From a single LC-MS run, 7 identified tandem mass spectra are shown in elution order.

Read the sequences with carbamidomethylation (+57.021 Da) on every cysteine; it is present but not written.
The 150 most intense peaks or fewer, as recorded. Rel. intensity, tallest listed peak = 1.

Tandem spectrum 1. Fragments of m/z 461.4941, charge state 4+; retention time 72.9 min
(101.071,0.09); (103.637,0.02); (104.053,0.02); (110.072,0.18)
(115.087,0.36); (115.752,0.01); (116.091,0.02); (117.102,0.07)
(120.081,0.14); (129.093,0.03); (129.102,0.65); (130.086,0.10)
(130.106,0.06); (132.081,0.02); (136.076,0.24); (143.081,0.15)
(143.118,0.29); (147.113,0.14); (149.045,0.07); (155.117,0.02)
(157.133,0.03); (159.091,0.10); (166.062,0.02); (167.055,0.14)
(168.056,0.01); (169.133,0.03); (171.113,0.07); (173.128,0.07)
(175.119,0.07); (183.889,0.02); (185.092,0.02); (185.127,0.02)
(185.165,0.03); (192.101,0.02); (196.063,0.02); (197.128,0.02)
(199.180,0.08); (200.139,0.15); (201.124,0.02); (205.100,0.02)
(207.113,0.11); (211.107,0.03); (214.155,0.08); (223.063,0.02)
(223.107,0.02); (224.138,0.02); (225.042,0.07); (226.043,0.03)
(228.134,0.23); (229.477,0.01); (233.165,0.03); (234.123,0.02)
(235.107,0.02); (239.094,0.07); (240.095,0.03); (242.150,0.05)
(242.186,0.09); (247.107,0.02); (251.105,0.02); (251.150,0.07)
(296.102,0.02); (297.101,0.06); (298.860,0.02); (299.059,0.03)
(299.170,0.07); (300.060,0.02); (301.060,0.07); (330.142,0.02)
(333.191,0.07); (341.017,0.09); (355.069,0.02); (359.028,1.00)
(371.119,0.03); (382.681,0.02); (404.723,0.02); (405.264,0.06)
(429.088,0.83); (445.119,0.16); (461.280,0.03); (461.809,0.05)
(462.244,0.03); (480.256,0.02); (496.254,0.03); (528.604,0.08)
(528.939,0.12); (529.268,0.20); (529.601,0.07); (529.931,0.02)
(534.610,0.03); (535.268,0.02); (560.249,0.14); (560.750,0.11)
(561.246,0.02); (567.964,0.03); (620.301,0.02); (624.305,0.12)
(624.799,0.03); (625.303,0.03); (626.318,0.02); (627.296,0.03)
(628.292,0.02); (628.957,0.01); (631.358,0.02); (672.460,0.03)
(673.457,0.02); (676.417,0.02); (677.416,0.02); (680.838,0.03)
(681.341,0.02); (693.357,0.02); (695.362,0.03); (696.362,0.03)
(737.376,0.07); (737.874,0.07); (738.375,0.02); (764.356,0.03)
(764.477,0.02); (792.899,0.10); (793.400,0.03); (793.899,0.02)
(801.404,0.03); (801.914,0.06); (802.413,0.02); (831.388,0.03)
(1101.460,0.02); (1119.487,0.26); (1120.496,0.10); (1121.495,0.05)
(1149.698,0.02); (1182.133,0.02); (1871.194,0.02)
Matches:
* AAVQILKPEEHMYWK 99%
Matched intensity: 38%
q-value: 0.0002
Order not fixed by the main ion series: P8-E10
Explained peaks:
immonium Q	101.071
immonium M	104.053
immonium H	110.072
a2	115.087
a2+i	116.091
y1-H2O	129.102
y1-NH3	130.086
y1-H2O+i	130.106
immonium Y	136.076
b2	143.081
y1	147.113
immonium W	159.091
a3	214.155
b3-H2O	224.138
b3	242.150
internal-AVQ	299.170
y2	333.191
y5^2	382.681
y3	496.254
y12^3	534.610
y8^2	560.249
y8^2+i	560.750
y9^2	624.305
y4	627.296
y10^2	680.838
y10^2+i	681.341
y11^2	737.376
y11^2+i	737.874
y11^2+2i	738.375
y5	764.356
y12-NH3^2	792.899
y12-NH3^2+i	793.400
y12-NH3^2+2i	793.899
y12^2	801.404
y8	1119.487
y8+i	1120.496
y8+2i	1121.495

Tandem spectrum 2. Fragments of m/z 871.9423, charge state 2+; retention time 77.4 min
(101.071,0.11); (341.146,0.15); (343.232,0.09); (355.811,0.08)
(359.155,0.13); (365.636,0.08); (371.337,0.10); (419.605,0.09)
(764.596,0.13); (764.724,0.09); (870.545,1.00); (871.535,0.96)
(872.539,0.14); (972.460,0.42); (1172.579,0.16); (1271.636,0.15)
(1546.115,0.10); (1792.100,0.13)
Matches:
* ETQIVSLPQEENEVK 90%
Matched intensity: 27%
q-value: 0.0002
Order not fixed by the main ion series: E1-Q3, S6-L7, P8-K15
Explained peaks:
immonium Q	101.071
b3-H2O	341.146
b3	359.155
y8	972.460
y10	1172.579
y11	1271.636

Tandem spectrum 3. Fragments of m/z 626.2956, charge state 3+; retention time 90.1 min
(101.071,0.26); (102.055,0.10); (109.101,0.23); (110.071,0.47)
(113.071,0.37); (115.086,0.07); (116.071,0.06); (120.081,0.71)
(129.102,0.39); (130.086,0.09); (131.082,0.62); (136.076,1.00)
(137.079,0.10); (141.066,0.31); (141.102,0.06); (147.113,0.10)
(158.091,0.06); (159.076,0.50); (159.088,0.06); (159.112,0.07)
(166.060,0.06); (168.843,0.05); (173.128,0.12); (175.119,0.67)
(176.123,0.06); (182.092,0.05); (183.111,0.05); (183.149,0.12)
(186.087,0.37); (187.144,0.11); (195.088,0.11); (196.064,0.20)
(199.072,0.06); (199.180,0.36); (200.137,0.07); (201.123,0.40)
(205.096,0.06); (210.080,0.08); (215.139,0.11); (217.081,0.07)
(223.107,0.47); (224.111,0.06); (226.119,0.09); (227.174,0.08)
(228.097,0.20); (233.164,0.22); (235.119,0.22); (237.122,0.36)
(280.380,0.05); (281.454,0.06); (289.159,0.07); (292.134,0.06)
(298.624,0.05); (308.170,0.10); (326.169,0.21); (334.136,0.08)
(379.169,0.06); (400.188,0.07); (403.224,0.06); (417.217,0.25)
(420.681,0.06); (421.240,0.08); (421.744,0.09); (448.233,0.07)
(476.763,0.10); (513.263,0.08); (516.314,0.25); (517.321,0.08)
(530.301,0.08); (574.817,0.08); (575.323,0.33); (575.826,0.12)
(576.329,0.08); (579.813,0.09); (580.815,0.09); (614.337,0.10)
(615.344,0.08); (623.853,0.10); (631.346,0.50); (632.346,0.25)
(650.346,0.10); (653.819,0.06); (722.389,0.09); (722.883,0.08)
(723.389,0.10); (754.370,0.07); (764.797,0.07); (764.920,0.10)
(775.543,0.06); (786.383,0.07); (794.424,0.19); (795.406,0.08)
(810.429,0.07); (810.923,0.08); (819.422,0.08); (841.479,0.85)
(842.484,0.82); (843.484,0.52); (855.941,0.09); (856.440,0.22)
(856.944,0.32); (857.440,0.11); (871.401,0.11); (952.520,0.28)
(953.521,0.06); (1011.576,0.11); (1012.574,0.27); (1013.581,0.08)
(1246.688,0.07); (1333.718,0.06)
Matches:
* TYSILCSEEYTIQNR 90%
Matched intensity: 22%
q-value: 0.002
Order not fixed by the main ion series: T1-E9
Explained peaks:
immonium Q	101.071
immonium E	102.055
immonium Y	136.076
immonium Y+i	137.079
y1-NH3	158.091
y1	175.119
y1+i	176.123
a2	237.122
y2	289.159
b3-H2O	334.136
y3-NH3	400.188
y3	417.217
y4	530.301
y5-NH3	614.337
y5-NH3+i	615.344
y5	631.346
y5+i	632.346
y12-H2O^2	754.370
y6	794.424

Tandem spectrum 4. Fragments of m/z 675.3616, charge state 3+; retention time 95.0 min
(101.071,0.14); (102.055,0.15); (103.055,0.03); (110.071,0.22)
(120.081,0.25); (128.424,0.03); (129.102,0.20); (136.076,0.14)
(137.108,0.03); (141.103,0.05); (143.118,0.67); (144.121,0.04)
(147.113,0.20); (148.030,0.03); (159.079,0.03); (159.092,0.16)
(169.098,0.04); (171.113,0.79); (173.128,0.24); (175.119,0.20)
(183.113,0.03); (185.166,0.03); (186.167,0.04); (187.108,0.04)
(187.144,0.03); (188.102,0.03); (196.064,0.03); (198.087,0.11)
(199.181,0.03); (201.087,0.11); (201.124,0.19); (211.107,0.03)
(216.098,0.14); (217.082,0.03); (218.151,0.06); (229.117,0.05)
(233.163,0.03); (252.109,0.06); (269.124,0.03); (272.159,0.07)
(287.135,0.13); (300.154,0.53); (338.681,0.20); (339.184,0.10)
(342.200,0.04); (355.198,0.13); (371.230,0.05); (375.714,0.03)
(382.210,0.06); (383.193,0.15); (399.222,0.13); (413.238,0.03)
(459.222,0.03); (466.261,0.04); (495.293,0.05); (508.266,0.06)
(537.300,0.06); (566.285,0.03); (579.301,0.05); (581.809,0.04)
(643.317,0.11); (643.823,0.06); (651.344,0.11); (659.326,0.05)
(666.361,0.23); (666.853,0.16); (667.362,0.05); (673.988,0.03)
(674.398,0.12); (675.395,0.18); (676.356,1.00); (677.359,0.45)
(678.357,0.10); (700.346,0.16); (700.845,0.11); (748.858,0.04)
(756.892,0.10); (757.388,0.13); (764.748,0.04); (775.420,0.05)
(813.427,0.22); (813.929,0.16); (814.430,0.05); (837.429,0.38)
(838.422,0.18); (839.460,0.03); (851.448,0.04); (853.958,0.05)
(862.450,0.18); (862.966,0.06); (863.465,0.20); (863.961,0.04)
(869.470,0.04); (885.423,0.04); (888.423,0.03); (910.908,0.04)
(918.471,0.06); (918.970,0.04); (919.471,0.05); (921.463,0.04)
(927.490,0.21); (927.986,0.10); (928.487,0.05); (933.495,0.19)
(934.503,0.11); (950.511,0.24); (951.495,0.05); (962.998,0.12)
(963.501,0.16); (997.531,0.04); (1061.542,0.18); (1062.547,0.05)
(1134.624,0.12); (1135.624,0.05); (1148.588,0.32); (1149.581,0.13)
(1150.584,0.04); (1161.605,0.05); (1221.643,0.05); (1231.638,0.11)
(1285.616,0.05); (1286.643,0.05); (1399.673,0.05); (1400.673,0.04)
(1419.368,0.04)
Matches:
* VAEVLINHSQASVPAWFR 99%
Matched intensity: 61%
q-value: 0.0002
Order not fixed by the main ion series: W16-F17
Explained peaks:
immonium Q	101.071
immonium E	102.055
immonium H	110.071
immonium F	120.081
internal-PA-CO	141.103
a2	143.118
a2+i	144.121
immonium W	159.092
internal-PA	169.098
b2	171.113
y1	175.119
internal-SV	187.108
internal-SQ-CO	188.102
internal-SQ-H2O	198.087
internal-AE	201.087
internal-EV-CO	201.124
internal-EV-H2O	211.107
internal-SQ	216.098
internal-EV	229.117
internal-NH	252.109
internal-SQA-H2O	269.124
a3	272.159
internal-SQA	287.135
b3	300.154
y5^2	338.681
y5^2+i	339.184
internal-EVL	342.200
internal-ASVP	355.198
a4	371.230
b4	399.222
internal-AEVL	413.238
y3	508.266
b10-H2O^2	537.300
y10-NH3^2	566.285
y4	579.301
b11^2	581.809
y11^2	643.317
y11^2+i	643.823
y5-NH3	659.326
b13-NH3^2	666.361
y12^2	700.346
y12^2+i	700.845
y13^2	756.892
y13^2+i	757.388
y6	775.420
y14^2	813.427
y14^2+i	813.929
y14^2+2i	814.430
y15-H2O^2	853.958
y7	862.450
y15^2	862.966
y16-H2O^2	918.471
y16-H2O^2+i	918.970
y16-H2O^2+2i	919.471
y16^2	927.490
y16^2+i	927.986
y16^2+2i	928.487
y8	933.495
y8+i	934.503
y17^2	962.998
y17^2+i	963.501
y9	1061.542
y9+i	1062.547
y10	1148.588
y10+i	1149.581
y10+2i	1150.584
b12-H2O	1231.638
y11	1285.616
y12	1399.673
y12+i	1400.673

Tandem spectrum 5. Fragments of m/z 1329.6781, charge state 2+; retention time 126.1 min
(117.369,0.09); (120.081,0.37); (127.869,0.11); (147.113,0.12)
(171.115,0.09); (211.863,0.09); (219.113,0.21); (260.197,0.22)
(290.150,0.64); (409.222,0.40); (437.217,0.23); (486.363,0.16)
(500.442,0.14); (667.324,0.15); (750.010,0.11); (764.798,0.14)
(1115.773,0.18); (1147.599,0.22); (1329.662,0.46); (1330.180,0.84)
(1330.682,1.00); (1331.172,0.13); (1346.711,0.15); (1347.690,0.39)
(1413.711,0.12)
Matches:
* AFAFVTFADDKVAQSLCGEDLIIK 90%
Matched intensity: 42%
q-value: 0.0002
Order not fixed by the main ion series: A1-F2, V5-V12, A13-Q14, S15-D20
Explained peaks:
immonium F	120.081
y1	147.113
internal-VA	171.115
b2	219.113
y2	260.197
b3	290.150
a4	409.222
b4	437.217
y4	486.363
y10	1147.599
y12	1346.711

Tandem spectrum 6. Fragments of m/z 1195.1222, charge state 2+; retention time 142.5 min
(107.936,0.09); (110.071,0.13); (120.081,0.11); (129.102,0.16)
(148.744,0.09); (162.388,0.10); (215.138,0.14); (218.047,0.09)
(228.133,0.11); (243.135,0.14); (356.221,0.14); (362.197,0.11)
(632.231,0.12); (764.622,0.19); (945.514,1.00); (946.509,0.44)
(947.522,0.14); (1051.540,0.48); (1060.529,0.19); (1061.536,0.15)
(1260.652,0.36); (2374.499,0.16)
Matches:
* ELLASLTQCLTVDPLSTSVWR 90%
Matched intensity: 46%
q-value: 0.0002
Order not fixed by the main ion series: E1-L2, A4-L10, T11-V12, P14-R21
Explained peaks:
a2	215.138
b2	243.135
b3	356.221
y8	945.514
y9	1060.529
y9+i	1061.536
y11	1260.652

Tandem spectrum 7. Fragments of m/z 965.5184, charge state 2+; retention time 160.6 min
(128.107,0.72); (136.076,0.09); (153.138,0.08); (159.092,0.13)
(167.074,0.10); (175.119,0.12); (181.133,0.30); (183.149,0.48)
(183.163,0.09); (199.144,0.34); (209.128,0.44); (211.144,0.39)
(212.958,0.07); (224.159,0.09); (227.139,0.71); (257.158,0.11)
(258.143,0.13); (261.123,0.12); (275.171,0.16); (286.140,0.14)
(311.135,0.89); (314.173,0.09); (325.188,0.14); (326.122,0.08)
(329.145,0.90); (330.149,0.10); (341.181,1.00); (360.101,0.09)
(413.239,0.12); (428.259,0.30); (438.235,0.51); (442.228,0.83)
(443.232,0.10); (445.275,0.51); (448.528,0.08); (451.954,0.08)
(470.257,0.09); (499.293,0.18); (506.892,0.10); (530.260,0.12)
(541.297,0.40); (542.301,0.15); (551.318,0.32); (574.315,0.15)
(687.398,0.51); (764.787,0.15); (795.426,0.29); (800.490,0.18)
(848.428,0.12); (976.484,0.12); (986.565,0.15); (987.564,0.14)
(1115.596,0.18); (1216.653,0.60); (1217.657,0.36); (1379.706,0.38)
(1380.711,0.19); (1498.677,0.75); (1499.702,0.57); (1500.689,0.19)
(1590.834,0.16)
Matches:
* DKPPLTDIGVLYEGKER 90%
Matched intensity: 17%
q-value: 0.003
Order not fixed by the main ion series: D1-P3, T6-E16
Explained peaks:
immonium Y	136.076
y1	175.119
b3	341.181
b4	438.235
b5	551.318
y14^2	795.426
y12	1379.706
y12+i	1380.711

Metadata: Taxonomy: Mus musculus. Endogenous KAT6B was tagged at its N-terminus with FLAG-HA by CRISPR editing in mouse E14 embryonic stem cells, and KAT6B with its associated proteins was purified from nuclear extract by anti-FLAG affinity purification to identify interaction partners. Three replicate purifications were analysed. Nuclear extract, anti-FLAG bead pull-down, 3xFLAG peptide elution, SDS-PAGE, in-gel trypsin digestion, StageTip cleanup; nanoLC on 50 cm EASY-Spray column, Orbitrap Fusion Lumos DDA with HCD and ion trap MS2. Digestion of the proteins employed trypsin. For these measurements the instrument was Orbitrap Fusion Lumos and fragmentation was done by HCD.